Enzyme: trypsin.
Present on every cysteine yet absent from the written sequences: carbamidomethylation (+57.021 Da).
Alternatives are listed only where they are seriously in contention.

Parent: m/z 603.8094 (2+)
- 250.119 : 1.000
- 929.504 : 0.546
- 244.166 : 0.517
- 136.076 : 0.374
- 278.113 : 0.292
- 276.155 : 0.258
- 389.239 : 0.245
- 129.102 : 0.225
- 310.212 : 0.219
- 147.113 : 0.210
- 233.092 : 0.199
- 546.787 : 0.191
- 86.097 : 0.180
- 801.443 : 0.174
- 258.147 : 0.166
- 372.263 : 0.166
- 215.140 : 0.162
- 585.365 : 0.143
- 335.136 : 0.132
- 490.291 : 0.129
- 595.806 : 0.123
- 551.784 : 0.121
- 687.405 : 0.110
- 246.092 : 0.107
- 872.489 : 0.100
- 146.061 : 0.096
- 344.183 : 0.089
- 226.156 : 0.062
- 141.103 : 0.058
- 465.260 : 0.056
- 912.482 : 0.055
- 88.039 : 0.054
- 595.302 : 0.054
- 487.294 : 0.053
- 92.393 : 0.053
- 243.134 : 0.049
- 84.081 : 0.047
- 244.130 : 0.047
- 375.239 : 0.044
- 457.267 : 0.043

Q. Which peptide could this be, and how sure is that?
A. NYGANSIDKPK
Certainty: very high, 99%

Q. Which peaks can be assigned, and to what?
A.
84.081 imm K-NH3
86.097 imm L/I
88.039 imm D
129.102 y1-H2O
136.076 imm Y
147.113 y1
226.156 y2-H2O
244.130 DK internal
244.166 y2
250.119 a2
278.113 b2
335.136 b3
372.263 y3
465.260 y9(2+)
487.294 y4
546.787 y10(2+)
595.302 precursor-NH3(2+)
687.405 y6
801.443 y7
872.489 y8
912.482 y9-NH3
929.504 y9

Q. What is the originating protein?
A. DUF4065 domain-containing protein (EGM89_04115, A0AB74KS72, Helicobacter pylori), residues 66 to 76; it is shared, with other genes numbering 7.